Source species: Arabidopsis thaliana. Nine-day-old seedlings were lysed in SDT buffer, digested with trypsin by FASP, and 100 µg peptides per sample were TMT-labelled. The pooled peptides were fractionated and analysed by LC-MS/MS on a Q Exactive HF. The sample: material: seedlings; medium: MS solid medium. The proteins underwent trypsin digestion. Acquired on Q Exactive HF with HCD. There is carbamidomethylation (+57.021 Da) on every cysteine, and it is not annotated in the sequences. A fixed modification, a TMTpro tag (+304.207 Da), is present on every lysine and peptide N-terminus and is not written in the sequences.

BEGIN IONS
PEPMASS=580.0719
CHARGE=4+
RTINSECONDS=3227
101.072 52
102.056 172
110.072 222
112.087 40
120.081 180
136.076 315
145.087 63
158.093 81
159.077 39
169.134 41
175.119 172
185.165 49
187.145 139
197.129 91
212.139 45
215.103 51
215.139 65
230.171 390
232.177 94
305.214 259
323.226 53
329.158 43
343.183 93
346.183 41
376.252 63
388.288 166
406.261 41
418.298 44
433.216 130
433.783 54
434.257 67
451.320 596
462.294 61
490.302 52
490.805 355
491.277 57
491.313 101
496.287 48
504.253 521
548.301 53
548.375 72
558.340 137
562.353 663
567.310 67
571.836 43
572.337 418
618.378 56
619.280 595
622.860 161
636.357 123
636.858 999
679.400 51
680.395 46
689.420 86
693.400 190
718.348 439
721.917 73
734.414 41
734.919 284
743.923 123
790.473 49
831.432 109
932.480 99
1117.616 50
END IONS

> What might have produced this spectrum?
EKGGYEITIVDASNGR, probability 99%

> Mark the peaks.
b6^2+ (636.858); y6 (619.280); y5 (504.253); y7 (718.348); b5^2+ (572.337); b4^2+ (490.805); imm(Y) (136.076); b8-H2O^2+ (734.919); intact tag (305.214); b7^2+ (693.400); imm(E) (102.056); y1 (175.119); internal IT-CO (187.145); y4 (433.216); b8^2+ (743.923); y8 (831.432); y9 (932.480); internal IT-H2O (197.129); y1-NH3 (158.093); b1 (434.257); internal IT (215.139); b3^2+ (462.294); b2^2+ (433.783); internal VD (215.103); y3-NH3 (329.158); y3 (346.183); a1 (406.261); imm(R-NH3) (112.087); internal AS (159.077)

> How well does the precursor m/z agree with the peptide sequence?
The computed m/z is 580.0715; the error is therefore +0.6 ppm.

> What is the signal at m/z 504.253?
Ion: y5. m/z: 504.253. Corresponds to the last 5 residues (ASNGR), charge 1+.

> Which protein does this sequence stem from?
Cytochrome f (petA, P56771), residues 221 to 236; it is shared, with other genes numbering 1.

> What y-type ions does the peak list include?
y1, y3, y4, y5, y6, y7, y8 and y9.